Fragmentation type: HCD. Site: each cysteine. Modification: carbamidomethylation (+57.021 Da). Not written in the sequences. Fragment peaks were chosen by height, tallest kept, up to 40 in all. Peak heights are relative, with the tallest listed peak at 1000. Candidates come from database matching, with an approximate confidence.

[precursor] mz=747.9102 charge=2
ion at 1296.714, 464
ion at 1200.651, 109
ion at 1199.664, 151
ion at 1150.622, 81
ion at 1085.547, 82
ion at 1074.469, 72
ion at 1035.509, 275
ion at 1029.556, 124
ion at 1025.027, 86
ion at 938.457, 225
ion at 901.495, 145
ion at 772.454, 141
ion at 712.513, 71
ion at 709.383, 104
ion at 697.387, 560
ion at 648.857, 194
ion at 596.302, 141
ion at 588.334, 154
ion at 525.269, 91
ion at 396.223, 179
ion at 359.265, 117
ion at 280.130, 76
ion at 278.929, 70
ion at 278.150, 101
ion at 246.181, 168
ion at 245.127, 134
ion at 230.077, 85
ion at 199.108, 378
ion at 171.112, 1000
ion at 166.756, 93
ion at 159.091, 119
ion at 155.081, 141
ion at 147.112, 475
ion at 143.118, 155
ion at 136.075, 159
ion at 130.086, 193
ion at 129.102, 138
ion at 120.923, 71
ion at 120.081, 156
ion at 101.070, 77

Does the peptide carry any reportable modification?
None to report.

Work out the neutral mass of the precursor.
1493.806 Da, found by subtracting 1.00728 from the m/z and multiplying the difference by 2.

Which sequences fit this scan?
TPPGLQEAINDLVK (near certain, 99%)

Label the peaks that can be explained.
147.112 y(1) +K; 246.181 y(2) +V; 359.265 y(3) +L; 588.334 y(5) +ND; 772.454 y(7) +AI; 901.495 y(8) +E; 1029.556 y(9) +Q; 1199.664 y(11) +GL; 1296.714 y(12) +P; 648.857 y(12)++; 697.387 y(13)++ +P; 199.108 b(2) +TP; 129.102 y(1)-H2O; 130.086 y(1)-NH3; 278.150 b(3)-H2O; 171.112 a(2); 155.081 int. PG; 230.077 int. ND; 396.223 int. PGLQ; 525.269 int. PGLQE; 596.302 int. PGLQEA; 101.070 imm. Q

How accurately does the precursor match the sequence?
A theoretical m/z of 747.9118 puts the error at -2.1 ppm.

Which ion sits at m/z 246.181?
The signal at m/z 246.181 is annotated y(2): the last 2 residues (VK), charge 1+.